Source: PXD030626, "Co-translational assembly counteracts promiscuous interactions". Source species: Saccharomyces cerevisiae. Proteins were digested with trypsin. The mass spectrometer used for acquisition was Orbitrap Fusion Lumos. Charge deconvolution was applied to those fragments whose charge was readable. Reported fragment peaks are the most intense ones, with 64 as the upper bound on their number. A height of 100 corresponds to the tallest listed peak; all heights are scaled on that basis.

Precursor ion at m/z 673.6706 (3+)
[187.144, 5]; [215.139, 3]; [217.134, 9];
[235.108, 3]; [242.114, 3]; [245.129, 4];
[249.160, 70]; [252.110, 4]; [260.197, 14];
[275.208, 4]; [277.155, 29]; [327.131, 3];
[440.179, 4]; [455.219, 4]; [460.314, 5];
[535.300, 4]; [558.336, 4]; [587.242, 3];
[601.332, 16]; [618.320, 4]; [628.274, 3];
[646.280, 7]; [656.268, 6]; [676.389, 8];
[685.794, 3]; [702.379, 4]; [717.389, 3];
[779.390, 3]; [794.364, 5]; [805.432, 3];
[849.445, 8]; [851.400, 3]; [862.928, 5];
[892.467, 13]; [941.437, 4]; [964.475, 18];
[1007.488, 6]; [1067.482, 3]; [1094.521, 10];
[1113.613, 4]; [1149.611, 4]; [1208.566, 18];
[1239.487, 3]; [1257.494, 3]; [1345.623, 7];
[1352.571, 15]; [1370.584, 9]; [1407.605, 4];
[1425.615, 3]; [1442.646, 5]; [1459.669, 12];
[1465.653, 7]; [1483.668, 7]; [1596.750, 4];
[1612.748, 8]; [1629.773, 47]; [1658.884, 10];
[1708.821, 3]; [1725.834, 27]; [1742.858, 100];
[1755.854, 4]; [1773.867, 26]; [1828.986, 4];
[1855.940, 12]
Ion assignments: 260.197 -> y2; 187.144 -> y3++; 460.314 -> y4; 676.389 -> y6; 805.432 -> y7; 892.467 -> y8; 1007.488 -> y9; 1094.521 -> y10; 1208.566 -> y11; 1345.623 -> y12; 1459.669 -> y13; 1629.773 -> y15; 1742.858 -> y16; 1855.940 -> y17; 277.155 -> b2; 1442.646 -> y13-NH3; 1612.748 -> y15-NH3; 1725.834 -> y16-NH3; 862.928 -> y16-H2O++; 249.160 -> a2; 252.110 -> int. NH
Assignment: YLLGLNHNSDSESESILK
Confidence in the match: very high, 99%
PTMs: none | Error: -2.8 ppm | Intensity explained: 62% | Bonds covered: 14 of 17 | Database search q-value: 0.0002 | Measured neutral mass: 2017.990 Da | Residues whose order the peaks leave open: G4-L5, S13-E14, L17-K18